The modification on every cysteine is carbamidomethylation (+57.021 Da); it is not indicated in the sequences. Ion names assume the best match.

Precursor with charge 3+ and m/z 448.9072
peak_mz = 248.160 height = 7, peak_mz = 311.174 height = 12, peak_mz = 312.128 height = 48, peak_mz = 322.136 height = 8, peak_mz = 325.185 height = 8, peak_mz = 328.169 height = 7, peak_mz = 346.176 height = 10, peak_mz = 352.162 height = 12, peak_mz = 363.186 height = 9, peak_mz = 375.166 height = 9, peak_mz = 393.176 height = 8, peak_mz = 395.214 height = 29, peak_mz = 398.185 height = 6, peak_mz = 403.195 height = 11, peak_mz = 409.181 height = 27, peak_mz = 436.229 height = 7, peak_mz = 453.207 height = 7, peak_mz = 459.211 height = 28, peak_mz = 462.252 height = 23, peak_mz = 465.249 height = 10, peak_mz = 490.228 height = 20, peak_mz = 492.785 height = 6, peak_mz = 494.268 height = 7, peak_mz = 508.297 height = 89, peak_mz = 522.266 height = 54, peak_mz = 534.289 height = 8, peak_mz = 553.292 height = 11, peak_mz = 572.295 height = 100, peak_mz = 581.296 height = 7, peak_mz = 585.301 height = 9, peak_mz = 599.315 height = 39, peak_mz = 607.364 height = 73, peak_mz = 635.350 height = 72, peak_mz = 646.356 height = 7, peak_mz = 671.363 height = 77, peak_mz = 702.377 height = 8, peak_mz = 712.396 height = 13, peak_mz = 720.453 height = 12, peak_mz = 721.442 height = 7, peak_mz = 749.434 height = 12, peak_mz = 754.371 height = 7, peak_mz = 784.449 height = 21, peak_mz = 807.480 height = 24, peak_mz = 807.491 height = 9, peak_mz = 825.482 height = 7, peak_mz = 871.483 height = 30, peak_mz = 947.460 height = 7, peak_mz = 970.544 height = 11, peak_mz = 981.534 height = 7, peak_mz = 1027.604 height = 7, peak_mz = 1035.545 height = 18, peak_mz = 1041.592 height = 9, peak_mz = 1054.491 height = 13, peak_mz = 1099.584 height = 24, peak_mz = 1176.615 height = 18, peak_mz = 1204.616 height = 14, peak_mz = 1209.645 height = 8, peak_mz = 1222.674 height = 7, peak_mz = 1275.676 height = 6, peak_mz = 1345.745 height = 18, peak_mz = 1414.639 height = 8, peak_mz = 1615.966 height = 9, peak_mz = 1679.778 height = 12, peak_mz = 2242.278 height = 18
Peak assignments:
| m/z | ion |
|---|---|
| 459.211 | y3 +M[Oxidation]HR |
| 572.295 | y4 +I |
| 671.363 | y5 +V |
| 784.449 | y6 +L |
| 871.483 | y7 +S |
| 553.292 | y9++ +AY |
| 1176.615 | y10 +A |
| 311.174 | b4 |
| 395.214 | y3-CH4SO |
| 508.297 | y4-CH4SO |
| 607.364 | y5-CH4SO |
| 720.453 | y6-CH4SO |
| 807.480 | y7-CH4SO |
| 970.544 | y8-CH4SO |
| 322.136 | int. AYS |
| 393.176 | int. AAYS |
| 398.185 | int. IM[Oxidation]H |
| 403.195 | int. PAAY |
| 490.228 | int. PAAYS |
Peptide call: APAAYSLVIM[Oxidation]HR (highly likely)
Theoretical neutral mass: 1343.7020 Da | Explained intensity: 48% | Order not shown by the fragments: A1-P2, M10-R12

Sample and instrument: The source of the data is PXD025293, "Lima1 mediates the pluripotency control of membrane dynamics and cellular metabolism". The specimen is from Mus musculus. The study examines the role of Lima1 in mouse embryos and pluripotent stem cells, including its control by the naive pluripotency circuit and its function in membrane blebbing and mitochondrial energetics. This proteomics dataset identifies potential Lima1 interactors by proximity-dependent biotinylation followed by enrichment of biotinylated peptides. Sample conditions: treatment: proximity-dependent biotinylation of Lima1 interactors; extract: anti-biotin antibody enrichment of biotinylated peptides. Enzyme used for proteolysis: trypsin. Instrument used: timsTOF Pro. Fragment m/z values are singly charged equivalents where a charge could be assigned, and as recorded otherwise.